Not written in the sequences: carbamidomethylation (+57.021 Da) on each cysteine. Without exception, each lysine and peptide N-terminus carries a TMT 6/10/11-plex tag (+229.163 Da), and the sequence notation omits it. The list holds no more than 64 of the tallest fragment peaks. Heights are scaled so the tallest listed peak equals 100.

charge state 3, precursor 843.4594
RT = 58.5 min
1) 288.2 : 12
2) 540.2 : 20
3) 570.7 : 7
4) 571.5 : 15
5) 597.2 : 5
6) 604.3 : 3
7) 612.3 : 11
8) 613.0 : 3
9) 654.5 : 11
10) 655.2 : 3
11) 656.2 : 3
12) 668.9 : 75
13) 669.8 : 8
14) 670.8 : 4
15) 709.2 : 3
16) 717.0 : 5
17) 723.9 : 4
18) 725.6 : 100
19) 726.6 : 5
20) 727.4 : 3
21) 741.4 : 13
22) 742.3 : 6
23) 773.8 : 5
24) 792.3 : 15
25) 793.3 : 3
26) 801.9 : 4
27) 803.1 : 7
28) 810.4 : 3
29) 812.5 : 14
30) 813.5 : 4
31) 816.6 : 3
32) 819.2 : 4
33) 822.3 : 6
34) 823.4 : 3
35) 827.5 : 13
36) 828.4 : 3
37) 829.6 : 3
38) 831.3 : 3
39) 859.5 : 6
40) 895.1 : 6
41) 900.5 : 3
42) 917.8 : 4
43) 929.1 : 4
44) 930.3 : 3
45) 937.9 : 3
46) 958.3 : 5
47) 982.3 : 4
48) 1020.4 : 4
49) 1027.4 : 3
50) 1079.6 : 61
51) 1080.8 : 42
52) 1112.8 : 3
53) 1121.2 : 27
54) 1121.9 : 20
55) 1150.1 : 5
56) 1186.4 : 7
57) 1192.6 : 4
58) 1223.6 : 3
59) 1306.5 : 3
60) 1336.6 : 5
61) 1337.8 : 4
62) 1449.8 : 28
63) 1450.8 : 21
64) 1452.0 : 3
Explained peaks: 288.2 is y2 +LR | 654.5 is y6 | 741.4 is y7 +S | 812.5 is y8 +A | 1079.6 is y11 +PGL | 540.2 is y11 2+ | 1223.6 is b7 | 612.3 is b7 2+ | 668.9 is b8 2+ +L | 1449.8 is b9 +I | 725.6 is b9 2+ | 1121.2 is b18 2+ | 742.3 is y7 isotope | 813.5 is y8 isotope | 1080.8 is y11 isotope | 1450.8 is b9 isotope
Peptide candidates:
1. FRWENNFLIPGLASGPPDLR, probability 0.99
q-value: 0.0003 | Source protein: Rab3 GTPase-activating protein catalytic subunit (RAB3GAP1, Q15042) | Protein positions: 490-509 | Precursor neutral mass: 2527.356 Da

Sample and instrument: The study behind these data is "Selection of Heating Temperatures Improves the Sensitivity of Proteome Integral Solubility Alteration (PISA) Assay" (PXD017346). Sample source (organism): Homo sapiens. Experimental condition: material: cell line lysate. Protease: trypsin. Run on Orbitrap Fusion, fragmented with CID. Low-resolution MS/MS; allow 0.5 m/z on fragment masses.